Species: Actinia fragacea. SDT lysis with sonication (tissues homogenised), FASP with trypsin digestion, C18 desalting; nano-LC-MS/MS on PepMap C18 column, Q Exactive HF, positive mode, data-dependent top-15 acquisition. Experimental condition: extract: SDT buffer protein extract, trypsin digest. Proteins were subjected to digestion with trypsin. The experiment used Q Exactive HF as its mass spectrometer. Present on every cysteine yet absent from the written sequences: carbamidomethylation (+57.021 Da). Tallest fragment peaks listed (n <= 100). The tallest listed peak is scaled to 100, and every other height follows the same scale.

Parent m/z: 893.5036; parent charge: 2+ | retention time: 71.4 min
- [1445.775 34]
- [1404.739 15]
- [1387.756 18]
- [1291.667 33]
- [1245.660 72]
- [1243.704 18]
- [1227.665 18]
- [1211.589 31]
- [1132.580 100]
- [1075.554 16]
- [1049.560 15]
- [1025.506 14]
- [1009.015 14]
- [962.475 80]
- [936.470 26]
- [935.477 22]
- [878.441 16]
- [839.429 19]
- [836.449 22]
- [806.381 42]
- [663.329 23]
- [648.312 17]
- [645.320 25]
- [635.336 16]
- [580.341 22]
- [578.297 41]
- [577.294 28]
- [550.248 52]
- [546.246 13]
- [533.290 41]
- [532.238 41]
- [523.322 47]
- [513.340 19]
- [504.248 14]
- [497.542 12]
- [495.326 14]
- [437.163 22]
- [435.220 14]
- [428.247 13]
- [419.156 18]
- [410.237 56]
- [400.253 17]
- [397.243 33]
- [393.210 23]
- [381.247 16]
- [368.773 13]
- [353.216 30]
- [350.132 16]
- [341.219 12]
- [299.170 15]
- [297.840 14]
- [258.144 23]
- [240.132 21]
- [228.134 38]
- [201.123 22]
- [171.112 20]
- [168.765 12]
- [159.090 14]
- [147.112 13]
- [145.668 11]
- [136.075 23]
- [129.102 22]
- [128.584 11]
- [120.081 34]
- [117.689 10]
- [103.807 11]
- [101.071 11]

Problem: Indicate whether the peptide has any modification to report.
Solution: No modification to report.

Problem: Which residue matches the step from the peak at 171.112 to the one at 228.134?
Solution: Delta = 57.022; match: glycine (G) (residue mass 57.021).

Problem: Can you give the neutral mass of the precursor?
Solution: With 1.00728 as the proton mass, (m/z − 1.00728) × 2 = 1784.993 Da.

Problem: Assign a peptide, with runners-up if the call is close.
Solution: GLGLSIIGLGVGTDTGVEK
Estimated confidence: 0.99

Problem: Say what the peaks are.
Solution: 129.102 (y1-H2O), 147.112 (y1), 171.112 (b2), 228.134 (b3), 258.144 (y2-H2O), 341.219 (b4), 400.253 (a5), 410.237 (b5-H2O), 428.247 (b5), 523.322 (b6-H2O), 533.290 (y5), 648.312 (y6), 806.381 (y8), 962.475 (y10), 1075.554 (y11), 1132.580 (y12), 1227.665 (y13-H2O), 1245.660 (y13), 1445.775 (y15)

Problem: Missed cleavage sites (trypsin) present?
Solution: None were missed.

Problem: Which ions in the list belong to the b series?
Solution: b2, b3, b4 and b5.